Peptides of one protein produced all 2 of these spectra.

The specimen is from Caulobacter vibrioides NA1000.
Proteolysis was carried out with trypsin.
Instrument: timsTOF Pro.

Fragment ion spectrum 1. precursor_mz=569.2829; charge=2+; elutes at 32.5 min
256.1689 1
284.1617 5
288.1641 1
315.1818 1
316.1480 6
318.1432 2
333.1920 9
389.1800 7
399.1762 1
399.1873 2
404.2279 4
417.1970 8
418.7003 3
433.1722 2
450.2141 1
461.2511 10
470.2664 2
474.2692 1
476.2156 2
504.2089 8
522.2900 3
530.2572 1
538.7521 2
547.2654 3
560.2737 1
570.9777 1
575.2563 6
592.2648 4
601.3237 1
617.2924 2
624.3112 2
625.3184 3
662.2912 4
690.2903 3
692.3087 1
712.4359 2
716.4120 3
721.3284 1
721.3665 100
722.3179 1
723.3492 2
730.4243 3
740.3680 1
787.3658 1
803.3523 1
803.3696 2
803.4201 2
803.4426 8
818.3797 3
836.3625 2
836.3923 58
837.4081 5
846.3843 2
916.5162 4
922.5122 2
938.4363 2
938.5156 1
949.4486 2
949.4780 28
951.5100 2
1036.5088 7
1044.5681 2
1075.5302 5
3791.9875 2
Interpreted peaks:
| m/z | ion |
|---|---|
| 333.1920 | y2 |
| 404.2279 | y3 |
| 461.2511 | y4 |
| 624.3112 | y5 |
| 721.3665 | y6 |
| 836.3923 | y7 |
| 418.7003 | y7++ |
| 949.4780 | y8 |
| 1036.5088 | y9 |
| 417.1970 | b4 |
| 315.1818 | y2-H2O |
| 818.3797 | y7-H2O |
| 284.1617 | b3-H2O |
| 399.1873 | b4-H2O |
| 787.3658 | b8-H2O |
| 560.2737 | precursor-H2O++ |
| 316.1480 | SID internal |
| 318.1432 | PYG internal |
| 389.1800 | PYGA internal |
| 433.1722 | DPYG internal |
Putative IDs:
1. TSIDPYGAWK, 99%

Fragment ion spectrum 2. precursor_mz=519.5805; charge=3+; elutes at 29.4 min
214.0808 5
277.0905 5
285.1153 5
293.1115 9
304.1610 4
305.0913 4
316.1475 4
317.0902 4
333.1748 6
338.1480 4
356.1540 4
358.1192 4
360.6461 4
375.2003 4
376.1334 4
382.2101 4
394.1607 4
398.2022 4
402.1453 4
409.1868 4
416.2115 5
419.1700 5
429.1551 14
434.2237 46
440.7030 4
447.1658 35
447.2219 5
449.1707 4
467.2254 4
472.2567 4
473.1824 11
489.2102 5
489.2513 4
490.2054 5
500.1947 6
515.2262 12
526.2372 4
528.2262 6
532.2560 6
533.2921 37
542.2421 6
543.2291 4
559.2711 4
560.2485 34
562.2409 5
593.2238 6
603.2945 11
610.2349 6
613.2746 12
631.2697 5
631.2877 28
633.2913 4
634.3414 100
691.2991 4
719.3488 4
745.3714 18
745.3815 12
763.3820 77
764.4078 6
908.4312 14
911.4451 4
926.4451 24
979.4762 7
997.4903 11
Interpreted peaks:
| m/z | ion |
|---|---|
| 333.1748 | y3 |
| 434.2237 | y4 |
| 533.2921 | y5 |
| 634.3414 | y6 |
| 763.3820 | y7 |
| 926.4451 | y8 |
| 997.4903 | y9 |
| 305.0913 | b3 |
| 447.1658 | b5 |
| 560.2485 | b6 |
| 631.2877 | b7 |
| 316.1475 | y3-NH3 |
| 416.2115 | y4-H2O |
| 745.3714 | y7-H2O |
| 908.4312 | y8-H2O |
| 979.4762 | y9-H2O |
| 358.1192 | b4-H2O |
| 429.1551 | b5-H2O |
| 542.2421 | b6-H2O |
| 613.2746 | b7-H2O |
| 419.1700 | a5 |
| 532.2560 | a6 |
| 603.2945 | a7 |
| 293.1115 | YE internal |
| 394.1607 | YET internal |
Putative IDs:
1. SGC[Carbamidomethyl]AAIAYETVTDAK, 99%

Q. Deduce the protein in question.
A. Alanine dehydrogenase (CCNA_03689, A0A0H3CC84).

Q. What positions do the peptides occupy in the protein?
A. SGCAAIAYETVTDAK (110-124), TSIDPYGAWK (361-370).

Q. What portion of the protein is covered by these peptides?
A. That is 25 of 370 residues, so 7%.